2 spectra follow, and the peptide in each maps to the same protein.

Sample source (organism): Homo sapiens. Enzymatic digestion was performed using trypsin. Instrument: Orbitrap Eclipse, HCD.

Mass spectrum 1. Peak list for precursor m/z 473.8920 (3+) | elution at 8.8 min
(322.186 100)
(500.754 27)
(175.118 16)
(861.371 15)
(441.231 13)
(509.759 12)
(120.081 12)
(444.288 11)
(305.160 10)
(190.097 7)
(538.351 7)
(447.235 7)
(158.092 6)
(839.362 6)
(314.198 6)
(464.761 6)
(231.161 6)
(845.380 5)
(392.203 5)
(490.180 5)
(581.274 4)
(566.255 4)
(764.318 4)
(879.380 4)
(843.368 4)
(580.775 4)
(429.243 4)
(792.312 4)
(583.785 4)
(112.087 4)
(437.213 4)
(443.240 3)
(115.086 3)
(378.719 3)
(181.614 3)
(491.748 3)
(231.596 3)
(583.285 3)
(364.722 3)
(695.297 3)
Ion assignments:
y1 175.118
y2 322.186
y3 437.213
y4 566.255
y5 695.297
b1++ 231.161
y1-NH3 158.092
y2-NH3 305.160
y6-H3PO4 764.318
y7-H3PO4 861.371
b3-H3PO4++ 314.198
b4-H3PO4++ 378.719
b5-H3PO4++ 443.240
b6-H3PO4++ 500.754
p-H3PO4+++ 441.231
immonium R-NH3 112.087
immonium F 120.081
First choice: (+304.21)-RPS(+79.97)EEDFR
How sure: 99%

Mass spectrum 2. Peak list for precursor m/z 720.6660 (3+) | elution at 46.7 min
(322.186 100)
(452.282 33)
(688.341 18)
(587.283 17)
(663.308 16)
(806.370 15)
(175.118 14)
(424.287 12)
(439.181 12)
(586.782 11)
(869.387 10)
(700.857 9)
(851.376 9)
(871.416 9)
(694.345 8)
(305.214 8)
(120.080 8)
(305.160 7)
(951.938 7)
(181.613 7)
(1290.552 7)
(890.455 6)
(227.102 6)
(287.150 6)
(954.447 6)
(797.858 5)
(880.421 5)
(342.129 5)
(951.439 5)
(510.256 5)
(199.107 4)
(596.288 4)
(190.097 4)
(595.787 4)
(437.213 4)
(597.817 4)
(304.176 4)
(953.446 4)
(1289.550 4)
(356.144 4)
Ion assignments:
y1 175.118
y2 322.186
y3 437.213
y5 663.308
b1 452.282
b5 890.455
y2-H2O 304.176
y2-NH3 305.160
y7-H3PO4 869.387
y9-H3PO4++ 586.782
a1 424.287
int(PE-CO) 199.107
int(PE) 227.102
int(PED) 342.129
int(PPED) 439.181
immonium F 120.080
intact tag 305.214
First choice: (+304.21)-FPPEDFRHS(+79.97)PEDFR
How sure: 99%

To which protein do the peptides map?
RNA-binding protein 12B (RBM12B, Q8IXT5).

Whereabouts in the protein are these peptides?
FPPEDFRHSPEDFR (567-580), RPSEEDFR (589-596).

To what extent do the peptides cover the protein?
Out of 1001 residues, 22; that is 2%.